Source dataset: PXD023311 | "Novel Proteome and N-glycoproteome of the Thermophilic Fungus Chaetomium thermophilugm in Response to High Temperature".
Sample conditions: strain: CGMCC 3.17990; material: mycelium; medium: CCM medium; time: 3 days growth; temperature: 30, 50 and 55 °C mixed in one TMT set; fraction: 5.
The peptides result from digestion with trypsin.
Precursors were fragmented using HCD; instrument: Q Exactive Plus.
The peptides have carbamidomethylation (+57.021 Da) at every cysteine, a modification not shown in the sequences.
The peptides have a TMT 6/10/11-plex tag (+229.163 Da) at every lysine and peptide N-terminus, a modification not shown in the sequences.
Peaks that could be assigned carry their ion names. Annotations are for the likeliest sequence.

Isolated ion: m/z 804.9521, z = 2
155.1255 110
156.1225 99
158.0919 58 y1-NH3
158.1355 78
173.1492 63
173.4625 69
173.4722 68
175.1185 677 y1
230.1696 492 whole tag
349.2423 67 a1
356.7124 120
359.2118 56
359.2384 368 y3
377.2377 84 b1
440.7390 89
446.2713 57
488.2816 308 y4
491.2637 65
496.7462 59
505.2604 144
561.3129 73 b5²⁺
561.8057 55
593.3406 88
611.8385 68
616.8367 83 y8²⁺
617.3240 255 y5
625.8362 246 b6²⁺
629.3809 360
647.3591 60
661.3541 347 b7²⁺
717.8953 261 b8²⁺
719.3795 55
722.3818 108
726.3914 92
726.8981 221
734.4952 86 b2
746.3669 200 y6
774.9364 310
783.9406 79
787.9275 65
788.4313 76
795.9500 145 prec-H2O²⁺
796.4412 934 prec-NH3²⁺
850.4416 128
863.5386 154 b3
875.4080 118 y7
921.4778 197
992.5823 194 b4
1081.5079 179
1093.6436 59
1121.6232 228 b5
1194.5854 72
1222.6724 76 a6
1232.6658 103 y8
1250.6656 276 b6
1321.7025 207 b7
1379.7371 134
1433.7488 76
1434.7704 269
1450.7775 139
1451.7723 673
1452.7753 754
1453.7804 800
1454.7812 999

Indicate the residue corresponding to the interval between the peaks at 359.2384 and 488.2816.
The step is 129.0432; glutamate (E) has residue mass 129.0426 and matches it.

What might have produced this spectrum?
FKEEEEALR [confident]

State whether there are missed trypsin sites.
1; cleavage was missed after K2.

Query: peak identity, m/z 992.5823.
Ion b4 is the peak at m/z 992.5823: the first 4 residues (FKEE), charge 1+.